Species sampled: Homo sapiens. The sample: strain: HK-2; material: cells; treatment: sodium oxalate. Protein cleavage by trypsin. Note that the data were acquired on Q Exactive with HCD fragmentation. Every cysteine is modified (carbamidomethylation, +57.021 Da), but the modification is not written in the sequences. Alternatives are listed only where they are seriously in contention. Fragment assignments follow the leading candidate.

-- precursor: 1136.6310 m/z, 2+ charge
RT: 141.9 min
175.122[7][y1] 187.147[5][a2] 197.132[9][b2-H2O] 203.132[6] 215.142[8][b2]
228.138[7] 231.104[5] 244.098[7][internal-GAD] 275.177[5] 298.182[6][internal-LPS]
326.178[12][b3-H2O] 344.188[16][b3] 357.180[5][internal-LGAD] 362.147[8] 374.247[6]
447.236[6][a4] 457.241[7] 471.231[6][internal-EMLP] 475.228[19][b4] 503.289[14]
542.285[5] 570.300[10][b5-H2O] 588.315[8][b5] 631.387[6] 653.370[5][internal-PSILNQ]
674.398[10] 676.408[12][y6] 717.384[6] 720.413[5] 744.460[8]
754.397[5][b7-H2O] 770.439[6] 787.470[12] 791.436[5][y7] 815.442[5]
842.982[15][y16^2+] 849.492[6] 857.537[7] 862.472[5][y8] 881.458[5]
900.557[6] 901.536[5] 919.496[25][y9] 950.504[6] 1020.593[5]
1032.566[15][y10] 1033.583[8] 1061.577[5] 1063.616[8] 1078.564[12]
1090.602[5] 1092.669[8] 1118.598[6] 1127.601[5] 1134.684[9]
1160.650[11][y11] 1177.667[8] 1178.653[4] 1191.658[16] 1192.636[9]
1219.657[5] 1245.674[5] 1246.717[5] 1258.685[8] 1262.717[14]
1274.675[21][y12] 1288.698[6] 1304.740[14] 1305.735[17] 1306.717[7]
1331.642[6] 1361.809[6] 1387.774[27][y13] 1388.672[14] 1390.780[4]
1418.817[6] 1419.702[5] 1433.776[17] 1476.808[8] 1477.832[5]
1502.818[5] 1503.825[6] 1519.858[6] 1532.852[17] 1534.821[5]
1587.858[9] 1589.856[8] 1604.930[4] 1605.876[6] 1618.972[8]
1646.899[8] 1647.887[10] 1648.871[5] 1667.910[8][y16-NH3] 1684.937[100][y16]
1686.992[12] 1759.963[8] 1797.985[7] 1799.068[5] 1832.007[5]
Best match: LTEMLPSILNQLGADSLTSLR [very strong, 99%]
Mods: none; Molecular formula: C98H170N26O33S; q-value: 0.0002; Cleavage: one end was not made by the enzyme